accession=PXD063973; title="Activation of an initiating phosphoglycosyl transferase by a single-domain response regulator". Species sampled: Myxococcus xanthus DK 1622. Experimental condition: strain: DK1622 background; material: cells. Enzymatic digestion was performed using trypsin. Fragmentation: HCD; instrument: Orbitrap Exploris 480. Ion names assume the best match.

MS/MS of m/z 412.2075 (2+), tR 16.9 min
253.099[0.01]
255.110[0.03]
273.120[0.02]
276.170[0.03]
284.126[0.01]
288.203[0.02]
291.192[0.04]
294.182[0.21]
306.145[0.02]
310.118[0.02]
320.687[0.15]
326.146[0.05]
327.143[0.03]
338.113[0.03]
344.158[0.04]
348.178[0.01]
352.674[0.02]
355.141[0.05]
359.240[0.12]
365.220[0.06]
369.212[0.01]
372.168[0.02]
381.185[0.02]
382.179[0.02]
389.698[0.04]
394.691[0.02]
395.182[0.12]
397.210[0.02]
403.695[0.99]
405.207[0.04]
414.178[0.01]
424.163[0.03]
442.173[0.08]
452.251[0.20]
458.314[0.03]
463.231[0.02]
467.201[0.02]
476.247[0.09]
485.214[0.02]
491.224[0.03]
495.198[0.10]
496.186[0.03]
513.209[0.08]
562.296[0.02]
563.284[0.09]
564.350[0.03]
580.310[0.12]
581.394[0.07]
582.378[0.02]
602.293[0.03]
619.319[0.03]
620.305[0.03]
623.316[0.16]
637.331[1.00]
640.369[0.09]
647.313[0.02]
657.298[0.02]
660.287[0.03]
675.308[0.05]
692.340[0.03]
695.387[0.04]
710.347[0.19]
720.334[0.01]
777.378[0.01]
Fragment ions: 294.182 = y2 +FK, 365.220 = y3 +A, 452.251 = y4 +S, 580.310 = y5 +Q, 637.331 = y6 +G, 372.168 = b3 +WGQ, 276.170 = y2-H2O, 562.296 = y5-H2O, 563.284 = y5-NH3, 619.319 = y6-H2O, 620.305 = y6-NH3, 355.141 = b3-NH3, 442.173 = b4-NH3, 513.209 = b5-NH3, 403.695 = parent-NH3^2, 255.110 = int(GQS-H2O), 273.120 = int(GQS), 306.145 = int(SAF), 344.158 = int(GQSA)
First choice: WGQSAFK
ID confidence: very high
Elemental formula: C39H54N10O10; Calculated monoisotopic mass: 822.4024 Da; Bonds covered: 5 of 6; From protein: Aconitate hydratase (acnA, Q1DCK3); Residues: 160-166; Protein's organism: Myxococcus xanthus; Precursor neutral mass: 822.400 Da